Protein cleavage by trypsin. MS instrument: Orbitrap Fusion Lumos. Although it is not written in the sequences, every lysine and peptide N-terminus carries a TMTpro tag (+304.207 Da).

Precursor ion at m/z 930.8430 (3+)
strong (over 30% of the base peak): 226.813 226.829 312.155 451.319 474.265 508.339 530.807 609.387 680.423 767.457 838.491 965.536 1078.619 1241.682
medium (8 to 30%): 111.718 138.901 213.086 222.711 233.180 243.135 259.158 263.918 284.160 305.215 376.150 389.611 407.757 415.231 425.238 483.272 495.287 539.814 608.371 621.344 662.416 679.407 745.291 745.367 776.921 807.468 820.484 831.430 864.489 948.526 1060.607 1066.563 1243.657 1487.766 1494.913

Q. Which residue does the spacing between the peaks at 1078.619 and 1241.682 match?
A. It works out to 163.063, which fits tyrosine (Y) (residue mass 163.063).

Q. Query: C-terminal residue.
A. The residue is lysine (K).

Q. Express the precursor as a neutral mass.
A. The neutral mass is 2789.507 Da, from (m/z − 1.00728) × 3.

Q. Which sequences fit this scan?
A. W(kyn)LAQGTIYPDVIESAASATGK (fairly high)

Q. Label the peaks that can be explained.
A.
* 451.319 = y1
* 508.339 = y2
* 609.387 = y3
* 680.423 = y4
* 767.457 = y5
* 838.491 = y6
* 495.287 = b1
* 608.371 = b2
* 679.407 = b3
* 807.468 = b4
* 864.489 = b5
* 965.536 = b6
* 1078.619 = b7
* 1241.682 = b8
* 662.416 = y4-H2O
* 820.484 = y6-H2O
* 1060.607 = b7-H2O
* 213.086 = internal PD
* 243.135 = internal IE
* 312.155 = internal PDV
* 376.150 = internal YPD
* 425.238 = internal PDVI
* 305.215 = tag ion

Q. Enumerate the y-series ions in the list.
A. y1, y2, y3, y4, y5 and y6.

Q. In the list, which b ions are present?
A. b1, b2, b3, b4, b5, b6, b7 and b8.

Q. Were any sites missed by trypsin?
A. It has none.